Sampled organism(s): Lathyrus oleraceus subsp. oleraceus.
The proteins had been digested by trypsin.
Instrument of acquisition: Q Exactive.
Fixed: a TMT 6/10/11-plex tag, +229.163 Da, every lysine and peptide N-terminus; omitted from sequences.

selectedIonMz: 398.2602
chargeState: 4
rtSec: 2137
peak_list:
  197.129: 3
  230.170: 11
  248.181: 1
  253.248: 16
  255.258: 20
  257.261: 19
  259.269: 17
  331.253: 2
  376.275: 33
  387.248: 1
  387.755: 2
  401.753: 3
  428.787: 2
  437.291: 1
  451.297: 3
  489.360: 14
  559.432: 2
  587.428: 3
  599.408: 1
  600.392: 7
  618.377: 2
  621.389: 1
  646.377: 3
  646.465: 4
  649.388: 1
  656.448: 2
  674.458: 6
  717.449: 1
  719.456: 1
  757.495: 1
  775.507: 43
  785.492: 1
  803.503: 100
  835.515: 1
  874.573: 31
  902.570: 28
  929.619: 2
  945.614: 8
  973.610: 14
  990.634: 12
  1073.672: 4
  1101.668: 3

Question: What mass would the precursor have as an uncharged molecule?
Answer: 1589.012 Da, which is the difference m/z − 1.00728 multiplied by 4.

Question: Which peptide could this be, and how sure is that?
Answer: KSEVAQIK
Reliability: very strong

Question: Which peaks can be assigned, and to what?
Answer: y1+ +K at 376.275; y2+ +I at 489.360; b1+ +K at 587.428; b2+ +S at 674.458; b3+ +E at 803.503; b4+ +V at 902.570; b5+ +A at 973.610; b6+ +Q at 1101.668; y3-H2O+ at 599.408; y3-NH3+ at 600.392; b2-H2O+ at 656.448; b3-H2O+ at 785.492; a1+ at 559.432; a2+ at 646.465; a3+ at 775.507; a4+ at 874.573; a5+ at 945.614; a6+ at 1073.672; tag ion at 230.170

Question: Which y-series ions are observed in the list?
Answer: y1 and y2.

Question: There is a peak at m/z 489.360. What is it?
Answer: The ion y2+ gives the peak at m/z 489.360; it corresponds to the last 2 residues (IK), charge 1+.